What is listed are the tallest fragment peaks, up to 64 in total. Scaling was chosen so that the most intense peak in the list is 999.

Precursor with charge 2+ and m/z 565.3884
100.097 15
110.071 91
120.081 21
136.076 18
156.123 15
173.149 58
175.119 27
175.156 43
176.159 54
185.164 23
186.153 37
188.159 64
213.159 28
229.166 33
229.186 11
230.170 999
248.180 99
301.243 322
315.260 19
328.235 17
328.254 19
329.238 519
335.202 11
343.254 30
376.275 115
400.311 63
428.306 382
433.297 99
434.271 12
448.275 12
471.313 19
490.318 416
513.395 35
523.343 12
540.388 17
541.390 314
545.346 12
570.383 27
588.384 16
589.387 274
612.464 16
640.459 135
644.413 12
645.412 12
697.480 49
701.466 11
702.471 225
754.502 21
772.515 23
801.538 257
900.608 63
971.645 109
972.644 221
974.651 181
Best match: [+229.1629]-VVLVGGK[+229.1629]
Probability: 99%
Other candidates: n/a
PTMs: a TMT 6/10/11-plex tag on the N-terminus and a TMT 6/10/11-plex tag on K7; Molecular formula: C47[13C]8H98N10[15N]2O12; Calculated mass: 1128.7636 Da; Precursor error: -1.2 ppm; Intensity explained: 75%; Bond coverage: 6 of 6; Protein: Heterogeneous nuclear ribonucleoprotein K (HNRNPK, A0A669CGM5); Position in protein: 196-202; Organism: Oreochromis niloticus
Peaks accounted for:
int(VL-CO) 185.164
int(VL) 213.159
intact tag 230.170
a1 301.243
b1 329.238
y1 376.275
a2 400.311
b2 428.306
y2 433.297
y3 490.318
a3 513.395
b3 541.390
y4 589.387
a4 612.464
b4 640.459
b5 697.480
y5 702.471
b6 754.502
y6 801.538

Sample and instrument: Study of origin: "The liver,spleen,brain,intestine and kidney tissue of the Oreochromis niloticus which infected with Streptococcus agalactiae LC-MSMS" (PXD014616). Organism: Oreochromis niloticus niloticus. Nile tilapia were infected with a virulent Streptococcus agalactiae strain (HN016) or its attenuated passage-derived strain (YM001), alongside uninfected controls, to study how the pathogen causes acute meningitis. Host tissues were analysed by TMT-labelled quantitative proteomics with high-pH peptide fractionation. Conditions of this sample: fraction: 10. The digestion used trypsin. The instrument was Q Exactive, and the fragmentation method was HCD.